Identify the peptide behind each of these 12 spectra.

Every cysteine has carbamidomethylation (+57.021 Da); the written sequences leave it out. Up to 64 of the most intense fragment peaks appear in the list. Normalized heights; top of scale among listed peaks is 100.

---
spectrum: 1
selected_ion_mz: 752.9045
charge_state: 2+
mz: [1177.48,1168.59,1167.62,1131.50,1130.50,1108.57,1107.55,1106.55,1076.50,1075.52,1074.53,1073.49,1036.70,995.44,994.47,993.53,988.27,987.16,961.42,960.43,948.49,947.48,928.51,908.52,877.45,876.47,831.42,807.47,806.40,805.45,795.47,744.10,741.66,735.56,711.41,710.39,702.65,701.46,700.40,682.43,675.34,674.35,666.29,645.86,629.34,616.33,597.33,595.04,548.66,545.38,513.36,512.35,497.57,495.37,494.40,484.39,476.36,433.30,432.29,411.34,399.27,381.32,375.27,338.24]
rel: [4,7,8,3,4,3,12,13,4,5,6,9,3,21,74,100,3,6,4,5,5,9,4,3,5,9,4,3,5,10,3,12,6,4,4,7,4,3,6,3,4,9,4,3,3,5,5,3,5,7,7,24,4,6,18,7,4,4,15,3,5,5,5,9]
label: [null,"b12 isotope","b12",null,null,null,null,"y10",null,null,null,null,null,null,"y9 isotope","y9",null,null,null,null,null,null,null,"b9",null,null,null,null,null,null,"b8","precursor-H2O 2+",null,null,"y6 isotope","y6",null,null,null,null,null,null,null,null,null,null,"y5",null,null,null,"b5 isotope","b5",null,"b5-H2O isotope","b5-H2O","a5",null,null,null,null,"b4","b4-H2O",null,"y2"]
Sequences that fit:
1. TPSLLPSVISGDYR - 99%
Calculated mass: 1503.7933 Da; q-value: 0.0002

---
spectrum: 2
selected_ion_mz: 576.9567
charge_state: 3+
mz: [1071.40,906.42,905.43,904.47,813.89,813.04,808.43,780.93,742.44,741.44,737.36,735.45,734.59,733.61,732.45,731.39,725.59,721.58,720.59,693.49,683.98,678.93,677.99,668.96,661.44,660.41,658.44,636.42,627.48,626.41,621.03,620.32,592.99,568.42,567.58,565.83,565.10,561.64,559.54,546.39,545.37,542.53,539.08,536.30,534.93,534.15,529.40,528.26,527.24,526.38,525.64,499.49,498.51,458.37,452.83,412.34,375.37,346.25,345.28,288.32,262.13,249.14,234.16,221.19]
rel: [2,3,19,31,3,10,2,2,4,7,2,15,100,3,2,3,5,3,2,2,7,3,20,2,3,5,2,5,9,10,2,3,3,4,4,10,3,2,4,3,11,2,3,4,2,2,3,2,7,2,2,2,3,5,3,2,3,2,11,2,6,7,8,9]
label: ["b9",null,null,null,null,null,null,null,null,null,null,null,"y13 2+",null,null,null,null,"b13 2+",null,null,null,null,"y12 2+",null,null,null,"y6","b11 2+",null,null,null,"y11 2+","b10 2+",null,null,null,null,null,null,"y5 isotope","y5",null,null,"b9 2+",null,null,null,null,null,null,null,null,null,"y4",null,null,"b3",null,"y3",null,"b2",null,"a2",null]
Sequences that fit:
1. NFIDAHEDELSLGIR - 99%
Calculated mass: 1727.8479 Da; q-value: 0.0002

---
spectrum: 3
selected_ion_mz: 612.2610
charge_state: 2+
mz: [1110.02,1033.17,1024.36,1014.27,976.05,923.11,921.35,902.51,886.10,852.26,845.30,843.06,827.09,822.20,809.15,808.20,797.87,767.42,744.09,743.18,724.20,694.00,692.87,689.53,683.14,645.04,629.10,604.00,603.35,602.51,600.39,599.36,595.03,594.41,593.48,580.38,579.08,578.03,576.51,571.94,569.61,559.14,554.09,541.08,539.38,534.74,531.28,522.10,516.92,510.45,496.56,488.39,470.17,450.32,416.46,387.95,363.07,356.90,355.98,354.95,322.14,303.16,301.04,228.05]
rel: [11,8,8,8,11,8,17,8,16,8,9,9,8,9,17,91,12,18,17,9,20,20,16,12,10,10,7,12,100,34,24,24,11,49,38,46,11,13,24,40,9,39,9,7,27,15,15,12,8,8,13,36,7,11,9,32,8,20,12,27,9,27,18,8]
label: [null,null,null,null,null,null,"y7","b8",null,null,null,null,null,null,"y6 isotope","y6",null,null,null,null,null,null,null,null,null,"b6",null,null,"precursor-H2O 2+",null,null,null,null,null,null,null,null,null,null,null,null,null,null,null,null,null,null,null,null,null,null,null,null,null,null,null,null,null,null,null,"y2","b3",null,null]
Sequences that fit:
1. MGNINDQEM(+15.99)R - 99%
Calculated mass: 1222.5071 Da; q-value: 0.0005

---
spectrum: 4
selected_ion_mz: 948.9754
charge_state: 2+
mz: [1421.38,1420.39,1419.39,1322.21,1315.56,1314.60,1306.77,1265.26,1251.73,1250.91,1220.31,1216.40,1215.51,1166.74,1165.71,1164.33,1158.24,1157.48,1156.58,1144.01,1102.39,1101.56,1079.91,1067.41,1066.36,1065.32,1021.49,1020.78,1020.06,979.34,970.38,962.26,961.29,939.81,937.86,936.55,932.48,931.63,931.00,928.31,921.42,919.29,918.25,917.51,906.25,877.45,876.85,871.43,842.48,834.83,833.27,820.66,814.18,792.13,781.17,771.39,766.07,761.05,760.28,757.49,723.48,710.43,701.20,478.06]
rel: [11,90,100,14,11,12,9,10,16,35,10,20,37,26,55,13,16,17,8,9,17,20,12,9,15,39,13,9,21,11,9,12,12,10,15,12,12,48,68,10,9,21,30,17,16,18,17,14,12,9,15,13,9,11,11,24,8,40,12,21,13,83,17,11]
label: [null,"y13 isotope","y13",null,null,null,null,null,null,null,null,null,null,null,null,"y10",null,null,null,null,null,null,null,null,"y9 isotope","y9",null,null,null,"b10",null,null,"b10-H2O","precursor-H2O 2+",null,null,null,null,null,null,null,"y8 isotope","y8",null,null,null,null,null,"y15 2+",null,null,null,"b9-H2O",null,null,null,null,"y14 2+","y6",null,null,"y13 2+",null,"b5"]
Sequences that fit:
1. GGVYTPGTVFGTTDLQQR - 99%
Calculated mass: 1895.9377 Da; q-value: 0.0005

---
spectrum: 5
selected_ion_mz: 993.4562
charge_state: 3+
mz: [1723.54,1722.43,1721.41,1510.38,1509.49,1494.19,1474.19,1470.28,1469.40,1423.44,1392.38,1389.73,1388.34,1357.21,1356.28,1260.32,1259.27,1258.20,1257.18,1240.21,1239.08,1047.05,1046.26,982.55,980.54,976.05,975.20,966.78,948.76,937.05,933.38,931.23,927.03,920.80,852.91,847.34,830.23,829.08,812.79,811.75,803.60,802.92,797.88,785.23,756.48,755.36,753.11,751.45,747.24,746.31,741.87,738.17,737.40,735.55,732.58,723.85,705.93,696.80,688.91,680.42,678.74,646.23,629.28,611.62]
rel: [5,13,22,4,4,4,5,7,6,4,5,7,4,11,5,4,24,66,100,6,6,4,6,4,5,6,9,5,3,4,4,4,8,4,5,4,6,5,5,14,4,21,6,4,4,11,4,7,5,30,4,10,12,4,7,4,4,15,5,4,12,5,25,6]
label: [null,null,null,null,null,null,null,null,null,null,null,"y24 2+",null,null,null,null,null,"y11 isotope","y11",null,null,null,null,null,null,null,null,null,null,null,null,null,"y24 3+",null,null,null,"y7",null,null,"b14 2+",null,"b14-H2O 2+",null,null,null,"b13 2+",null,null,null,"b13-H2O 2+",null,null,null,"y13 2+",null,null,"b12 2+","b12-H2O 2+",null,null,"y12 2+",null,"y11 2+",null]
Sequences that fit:
1. SLYDNDTQKDETVLVPDNTSDTDHQK - 90%
Calculated mass: 2977.3425 Da; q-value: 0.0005

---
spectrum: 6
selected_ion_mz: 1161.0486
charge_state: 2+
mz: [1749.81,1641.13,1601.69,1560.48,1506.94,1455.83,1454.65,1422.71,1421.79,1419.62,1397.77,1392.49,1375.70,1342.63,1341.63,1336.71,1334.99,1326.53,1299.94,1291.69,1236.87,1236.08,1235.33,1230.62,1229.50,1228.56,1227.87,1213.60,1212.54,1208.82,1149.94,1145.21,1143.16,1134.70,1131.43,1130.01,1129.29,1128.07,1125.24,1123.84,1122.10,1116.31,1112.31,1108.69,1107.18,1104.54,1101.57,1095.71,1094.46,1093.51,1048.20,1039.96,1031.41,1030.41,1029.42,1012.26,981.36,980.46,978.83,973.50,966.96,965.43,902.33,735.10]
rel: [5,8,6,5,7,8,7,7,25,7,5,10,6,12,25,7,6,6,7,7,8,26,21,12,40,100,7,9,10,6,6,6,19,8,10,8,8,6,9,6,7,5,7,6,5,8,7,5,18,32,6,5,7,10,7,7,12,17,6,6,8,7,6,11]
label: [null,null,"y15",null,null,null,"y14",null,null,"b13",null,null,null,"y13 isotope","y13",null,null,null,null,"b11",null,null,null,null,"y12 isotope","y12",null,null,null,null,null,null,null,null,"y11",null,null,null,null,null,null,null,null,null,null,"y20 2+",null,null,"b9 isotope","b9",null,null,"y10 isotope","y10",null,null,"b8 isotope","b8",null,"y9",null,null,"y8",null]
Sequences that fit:
1. LAMQEFM(+15.99)ILPTGASSFSEAM(+15.99)K - 85%
2. LAM(+15.99)QEFMILPTGASSFSEAM(+15.99)K - 10%
Too few site-determining ions to place the modification firmly.
Calculated mass: 2320.0789 Da; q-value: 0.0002

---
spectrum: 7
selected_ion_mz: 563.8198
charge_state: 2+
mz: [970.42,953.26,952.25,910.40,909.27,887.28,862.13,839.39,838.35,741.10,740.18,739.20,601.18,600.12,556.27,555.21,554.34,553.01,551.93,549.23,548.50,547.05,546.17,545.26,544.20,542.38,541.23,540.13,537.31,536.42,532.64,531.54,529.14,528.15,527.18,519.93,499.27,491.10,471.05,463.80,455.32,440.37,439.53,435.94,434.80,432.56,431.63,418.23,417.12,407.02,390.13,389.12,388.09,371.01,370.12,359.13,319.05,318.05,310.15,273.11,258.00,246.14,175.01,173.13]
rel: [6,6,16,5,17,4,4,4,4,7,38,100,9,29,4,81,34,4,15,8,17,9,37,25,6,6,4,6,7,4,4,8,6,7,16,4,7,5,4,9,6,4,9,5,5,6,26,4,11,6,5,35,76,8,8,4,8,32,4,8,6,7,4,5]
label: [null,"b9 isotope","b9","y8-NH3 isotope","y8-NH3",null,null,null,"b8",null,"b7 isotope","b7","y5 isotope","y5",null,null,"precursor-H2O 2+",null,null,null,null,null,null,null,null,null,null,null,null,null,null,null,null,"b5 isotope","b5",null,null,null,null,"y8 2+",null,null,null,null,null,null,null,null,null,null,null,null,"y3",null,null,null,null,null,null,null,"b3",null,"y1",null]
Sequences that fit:
1. SLGLRPDVNR - 99%
Calculated mass: 1125.6255 Da; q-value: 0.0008

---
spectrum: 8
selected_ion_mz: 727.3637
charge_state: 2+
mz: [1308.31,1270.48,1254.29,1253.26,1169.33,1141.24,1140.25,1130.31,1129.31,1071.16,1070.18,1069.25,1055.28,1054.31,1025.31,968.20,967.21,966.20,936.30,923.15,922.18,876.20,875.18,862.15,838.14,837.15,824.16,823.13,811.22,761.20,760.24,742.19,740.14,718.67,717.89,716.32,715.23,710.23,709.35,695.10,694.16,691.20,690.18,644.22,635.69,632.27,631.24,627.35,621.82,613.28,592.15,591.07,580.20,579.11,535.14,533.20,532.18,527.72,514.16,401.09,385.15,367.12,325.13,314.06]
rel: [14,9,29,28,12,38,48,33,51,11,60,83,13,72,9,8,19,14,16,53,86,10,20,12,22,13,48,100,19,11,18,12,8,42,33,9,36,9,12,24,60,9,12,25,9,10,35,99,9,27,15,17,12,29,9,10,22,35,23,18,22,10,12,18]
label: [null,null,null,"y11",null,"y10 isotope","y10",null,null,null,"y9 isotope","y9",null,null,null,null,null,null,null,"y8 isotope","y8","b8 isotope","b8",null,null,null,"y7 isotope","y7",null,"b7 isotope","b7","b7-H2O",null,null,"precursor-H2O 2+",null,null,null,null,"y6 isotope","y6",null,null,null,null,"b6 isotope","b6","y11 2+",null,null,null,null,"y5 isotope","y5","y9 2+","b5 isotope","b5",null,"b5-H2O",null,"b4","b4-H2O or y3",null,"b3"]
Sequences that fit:
1. TVIAFVEDPDGYK - 99%
Calculated mass: 1452.7137 Da; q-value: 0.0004

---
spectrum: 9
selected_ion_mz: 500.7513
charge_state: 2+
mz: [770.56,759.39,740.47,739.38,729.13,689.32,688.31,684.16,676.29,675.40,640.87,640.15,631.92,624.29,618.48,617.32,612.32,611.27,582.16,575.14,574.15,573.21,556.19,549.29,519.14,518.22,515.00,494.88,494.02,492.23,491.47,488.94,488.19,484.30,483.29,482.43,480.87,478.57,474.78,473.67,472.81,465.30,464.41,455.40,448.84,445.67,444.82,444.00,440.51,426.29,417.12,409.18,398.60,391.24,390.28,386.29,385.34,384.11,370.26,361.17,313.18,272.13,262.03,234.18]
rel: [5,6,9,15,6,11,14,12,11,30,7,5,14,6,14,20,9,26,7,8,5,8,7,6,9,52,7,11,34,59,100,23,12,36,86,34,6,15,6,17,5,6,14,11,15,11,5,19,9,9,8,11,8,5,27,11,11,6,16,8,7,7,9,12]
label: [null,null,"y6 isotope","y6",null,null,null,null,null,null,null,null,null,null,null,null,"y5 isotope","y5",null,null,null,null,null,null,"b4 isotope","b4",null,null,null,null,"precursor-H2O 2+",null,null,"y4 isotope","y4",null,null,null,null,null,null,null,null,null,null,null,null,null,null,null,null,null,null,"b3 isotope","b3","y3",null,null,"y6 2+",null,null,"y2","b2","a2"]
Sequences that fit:
1. NFQQPNPR - 99%
Calculated mass: 999.4886 Da; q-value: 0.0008

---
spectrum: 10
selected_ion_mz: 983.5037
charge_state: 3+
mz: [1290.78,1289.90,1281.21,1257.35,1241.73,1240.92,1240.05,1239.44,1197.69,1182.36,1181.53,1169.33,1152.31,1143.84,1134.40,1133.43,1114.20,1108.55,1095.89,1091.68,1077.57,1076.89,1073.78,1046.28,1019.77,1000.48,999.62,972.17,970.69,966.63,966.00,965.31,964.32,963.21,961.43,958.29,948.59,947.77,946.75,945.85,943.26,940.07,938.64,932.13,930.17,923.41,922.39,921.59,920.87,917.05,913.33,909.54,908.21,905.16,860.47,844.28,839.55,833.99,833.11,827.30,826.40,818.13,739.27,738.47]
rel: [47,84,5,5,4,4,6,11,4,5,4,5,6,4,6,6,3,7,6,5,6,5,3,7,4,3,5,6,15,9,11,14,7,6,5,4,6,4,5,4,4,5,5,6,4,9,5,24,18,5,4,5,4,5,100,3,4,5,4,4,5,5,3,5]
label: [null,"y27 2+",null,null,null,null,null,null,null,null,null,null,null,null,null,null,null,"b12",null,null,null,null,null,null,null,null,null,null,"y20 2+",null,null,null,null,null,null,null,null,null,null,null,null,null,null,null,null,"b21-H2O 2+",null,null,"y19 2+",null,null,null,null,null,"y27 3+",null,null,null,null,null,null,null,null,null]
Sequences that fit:
1. EAGIPSGALNVVPGFGPTAGAAVASHMDINK - 90%
Calculated mass: 2947.4862 Da; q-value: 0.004

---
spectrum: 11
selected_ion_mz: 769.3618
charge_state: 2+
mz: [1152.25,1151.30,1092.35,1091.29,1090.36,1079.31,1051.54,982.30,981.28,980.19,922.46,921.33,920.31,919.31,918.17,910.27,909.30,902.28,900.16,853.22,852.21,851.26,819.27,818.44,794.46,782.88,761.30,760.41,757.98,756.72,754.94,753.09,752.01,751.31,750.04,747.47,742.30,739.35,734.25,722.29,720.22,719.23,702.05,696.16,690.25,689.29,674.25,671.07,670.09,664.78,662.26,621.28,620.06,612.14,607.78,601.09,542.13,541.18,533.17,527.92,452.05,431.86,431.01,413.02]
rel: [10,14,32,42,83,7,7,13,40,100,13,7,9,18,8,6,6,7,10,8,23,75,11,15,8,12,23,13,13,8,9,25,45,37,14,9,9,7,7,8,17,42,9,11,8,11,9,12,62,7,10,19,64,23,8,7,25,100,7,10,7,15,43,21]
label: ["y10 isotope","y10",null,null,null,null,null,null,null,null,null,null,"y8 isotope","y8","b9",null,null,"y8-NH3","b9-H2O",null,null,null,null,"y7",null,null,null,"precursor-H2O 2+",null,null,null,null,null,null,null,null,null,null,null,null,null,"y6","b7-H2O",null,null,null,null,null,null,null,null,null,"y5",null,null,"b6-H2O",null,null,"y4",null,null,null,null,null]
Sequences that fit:
1. EAGETMTVVSEQTR - 90%
Calculated mass: 1536.7090 Da; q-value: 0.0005

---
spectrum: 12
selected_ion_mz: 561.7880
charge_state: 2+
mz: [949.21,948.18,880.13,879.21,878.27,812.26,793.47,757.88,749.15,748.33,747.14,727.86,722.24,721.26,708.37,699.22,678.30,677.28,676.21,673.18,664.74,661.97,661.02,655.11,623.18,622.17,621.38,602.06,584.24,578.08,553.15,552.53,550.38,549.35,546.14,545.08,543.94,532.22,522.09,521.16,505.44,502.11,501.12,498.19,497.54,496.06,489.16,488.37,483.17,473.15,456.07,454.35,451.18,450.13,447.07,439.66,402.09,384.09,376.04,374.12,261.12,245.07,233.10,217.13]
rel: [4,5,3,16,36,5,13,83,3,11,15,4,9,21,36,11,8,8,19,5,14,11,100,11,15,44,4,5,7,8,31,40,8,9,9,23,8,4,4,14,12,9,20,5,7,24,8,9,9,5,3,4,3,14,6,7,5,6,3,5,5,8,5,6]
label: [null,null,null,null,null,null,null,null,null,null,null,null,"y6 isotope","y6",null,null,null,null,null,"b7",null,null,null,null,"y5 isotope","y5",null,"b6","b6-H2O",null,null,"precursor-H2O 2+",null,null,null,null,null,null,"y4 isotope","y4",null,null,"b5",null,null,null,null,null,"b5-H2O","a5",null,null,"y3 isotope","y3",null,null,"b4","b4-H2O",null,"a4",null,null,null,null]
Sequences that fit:
1. AGSWVTAFQR - 99%
Calculated mass: 1121.5618 Da; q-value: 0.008

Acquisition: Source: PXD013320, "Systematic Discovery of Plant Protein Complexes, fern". Sample organism: Ceratopteris richardii. Frozen fronds powdered, extracted in Tris/NaCl/NP40 buffer, fractionated by SEC (BioSep SEC-s4000), SP3 bead digestion with trypsin, C18 desalting, Orbitrap Fusion data-dependent CID, 75 min gradient. The peptides come from proteins digested with trypsin. Spectra were acquired on Orbitrap Fusion. Fragment tolerance: 0.5 m/z.